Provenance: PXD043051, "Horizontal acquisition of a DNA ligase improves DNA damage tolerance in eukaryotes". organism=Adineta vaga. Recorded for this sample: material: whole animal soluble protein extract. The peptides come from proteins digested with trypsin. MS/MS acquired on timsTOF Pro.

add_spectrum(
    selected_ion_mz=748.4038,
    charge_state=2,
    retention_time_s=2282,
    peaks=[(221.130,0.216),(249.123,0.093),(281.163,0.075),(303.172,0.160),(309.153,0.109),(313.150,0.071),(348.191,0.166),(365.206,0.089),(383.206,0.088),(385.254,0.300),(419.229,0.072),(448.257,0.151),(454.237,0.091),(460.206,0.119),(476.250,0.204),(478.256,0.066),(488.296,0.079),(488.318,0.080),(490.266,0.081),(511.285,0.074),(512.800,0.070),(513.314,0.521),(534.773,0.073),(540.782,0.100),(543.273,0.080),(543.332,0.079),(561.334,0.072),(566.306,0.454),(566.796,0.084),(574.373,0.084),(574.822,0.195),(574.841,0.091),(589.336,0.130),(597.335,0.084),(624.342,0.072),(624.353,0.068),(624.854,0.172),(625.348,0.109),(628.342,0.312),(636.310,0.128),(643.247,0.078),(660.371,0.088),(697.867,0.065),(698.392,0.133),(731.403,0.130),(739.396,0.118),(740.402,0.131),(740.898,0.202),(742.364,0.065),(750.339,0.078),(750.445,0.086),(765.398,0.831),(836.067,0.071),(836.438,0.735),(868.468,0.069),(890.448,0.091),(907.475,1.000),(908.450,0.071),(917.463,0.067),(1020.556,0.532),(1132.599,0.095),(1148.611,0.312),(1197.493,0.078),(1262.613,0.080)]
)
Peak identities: {"y3": 385.254, "y4": 513.314, "y5": 628.342, "y6": 765.398, "y6++": 383.206, "y7": 836.438, "y8": 907.475, "y8++": 454.237, "y9": 1020.556, "y10": 1148.611, "y11++": 624.342, "b2": 249.123, "b3": 348.191, "b4": 476.250, "b5": 589.336, "b6": 660.371, "b7": 731.403, "b8": 868.468, "y8-NH3": 890.448, "a2": 221.130, "a4": 448.257, "precursor-H2O++": 739.396}
Best candidate: TFVQIAAHDQPIR (0.99)
Formula: C67H106N20O19
Backbone bonds with an ion: 9 of 12
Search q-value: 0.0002
Cleavage: one end was not made by the enzyme